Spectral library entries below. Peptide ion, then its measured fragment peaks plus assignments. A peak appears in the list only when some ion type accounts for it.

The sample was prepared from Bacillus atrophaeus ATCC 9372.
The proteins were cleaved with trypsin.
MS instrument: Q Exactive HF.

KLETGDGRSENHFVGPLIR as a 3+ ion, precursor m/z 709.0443
175.119;302[y1] 242.187;192[b2] 555.357;225[y5]
644.323;122[b6] 654.426;314[y6] 662.819;106[b12²⁺]
703.033;196[prec-H2O³⁺] 703.368;528[prec-NH3³⁺] 736.348;193[b13²⁺]
741.402;968[y13²⁺] 785.881;113[b14²⁺] 801.496;224[y7]
827.422;296[y15²⁺] 868.950;145[y16-H2O²⁺] 877.952;723[y16²⁺]
933.456;188[y17-H2O²⁺] 933.971;400[y17-NH3²⁺] 942.475;1000[y17²⁺]
990.490;160[y18-NH3²⁺] 999.008;651[y18²⁺]
P(correct): 0.99

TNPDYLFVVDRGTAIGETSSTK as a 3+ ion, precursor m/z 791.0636
185.091;82[internal PD-CO] 188.102;66[a2] 198.086;27[b2-H2O]
199.070;84[b2-NH3] 213.087;259[internal PD] 216.097;412[b2]
248.159;52[y2] 335.193;71[y3] 376.149;302[internal PDY]
411.151;116[b4-NH3] 422.221;60[y4] 461.238;90[internal FVVD]
489.233;103[internal PDYL] 523.272;104[y5] 574.211;49[b5-NH3]
604.316;70[y12²⁺] 636.298;83[internal PDYLF] 652.309;27[y6]
661.828;71[y13²⁺] 687.291;24[b6-NH3] 709.334;229[y7]
711.365;217[y14²⁺] 719.366;190[y20³⁺] 735.364;45[internal PDYLFV]
760.898;318[y15²⁺] 785.383;34[prec-NH3³⁺] 822.417;77[y8]
825.422;40[y16-H2O²⁺] 834.432;690[y16²⁺] 882.465;31[y17-NH3²⁺]
890.973;377[y17²⁺] 893.456;61[y9] 963.990;25[y18-NH3²⁺]
972.507;391[y18²⁺] 1030.019;237[y19²⁺] 1051.529;55[y11]
1069.529;58[y20-H2O²⁺] 1078.545;1000[y20²⁺] 1207.627;89[y12]
1421.725;64[y14]
P(correct): 0.99